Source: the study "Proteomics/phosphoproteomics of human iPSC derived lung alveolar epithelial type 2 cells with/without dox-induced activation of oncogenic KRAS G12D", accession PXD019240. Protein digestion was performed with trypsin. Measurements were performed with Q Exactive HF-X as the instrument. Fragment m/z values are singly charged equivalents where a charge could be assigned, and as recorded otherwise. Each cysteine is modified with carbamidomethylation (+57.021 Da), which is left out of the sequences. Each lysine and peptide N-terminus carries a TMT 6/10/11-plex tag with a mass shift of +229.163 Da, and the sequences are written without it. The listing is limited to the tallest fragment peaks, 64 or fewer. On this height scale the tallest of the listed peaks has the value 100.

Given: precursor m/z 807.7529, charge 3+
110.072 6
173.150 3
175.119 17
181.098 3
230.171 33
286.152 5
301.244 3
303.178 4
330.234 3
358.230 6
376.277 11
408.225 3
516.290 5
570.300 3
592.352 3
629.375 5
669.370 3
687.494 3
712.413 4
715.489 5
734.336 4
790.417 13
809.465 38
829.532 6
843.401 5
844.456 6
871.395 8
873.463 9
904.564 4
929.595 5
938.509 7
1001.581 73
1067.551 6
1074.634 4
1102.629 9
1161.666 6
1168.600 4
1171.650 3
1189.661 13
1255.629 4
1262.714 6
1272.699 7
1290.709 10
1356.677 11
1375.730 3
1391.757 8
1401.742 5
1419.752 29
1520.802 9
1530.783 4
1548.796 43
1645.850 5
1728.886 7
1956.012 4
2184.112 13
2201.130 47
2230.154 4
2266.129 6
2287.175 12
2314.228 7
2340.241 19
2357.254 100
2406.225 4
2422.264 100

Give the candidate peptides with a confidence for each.
QKNGDTSTEEPM[Oxidation]LNVQR (99%)

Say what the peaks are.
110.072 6 none
173.150 3 none
175.119 17 y1
181.098 3 none
230.171 33 intact tag
286.152 5 y2-NH3
301.244 3 none
303.178 4 y2
330.234 3 a1
358.230 6 b1
376.277 11 none
408.225 3 none
516.290 5 y4
570.300 3 none
592.352 3 none
629.375 5 y5
669.370 3 none
687.494 3 a2
712.413 4 y6-CH4SO
715.489 5 b2
734.336 4 none
790.417 13 none
809.465 38 y7-CH4SO
829.532 6 b3
843.401 5 none
844.456 6 none
871.395 8 none
873.463 9 y7
904.564 4 none
929.595 5 none
938.509 7 y8-CH4SO
1001.581 73 b5
1067.551 6 y9-CH4SO
1074.634 4 a6
1102.629 9 b6
1161.666 6 a7
1168.600 4 y10-CH4SO
1171.650 3 b7-H2O
1189.661 13 b7
1255.629 4 y11-CH4SO
1262.714 6 a8
1272.699 7 b8-H2O
1290.709 10 b8
1356.677 11 y12-CH4SO
1375.730 3 none
1391.757 8 a9
1401.742 5 b9-H2O
1419.752 29 b9
1520.802 9 a10
1530.783 4 b10-H2O
1548.796 43 b10
1645.850 5 b11
1728.886 7 b12-CH4SO
1956.012 4 b14-CH4SO
2184.112 13 none
2201.130 47 none
2230.154 4 none
2266.129 6 none
2287.175 12 none
2314.228 7 none
2340.241 19 none
2357.254 100 none
2406.225 4 none
2422.264 100 none

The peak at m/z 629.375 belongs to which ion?
Assignment for m/z 629.375: y5, i.e. the last 5 residues (LNVQR), charge 1+.

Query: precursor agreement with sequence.
Calculated m/z: 807.7530; error: -0.1 ppm.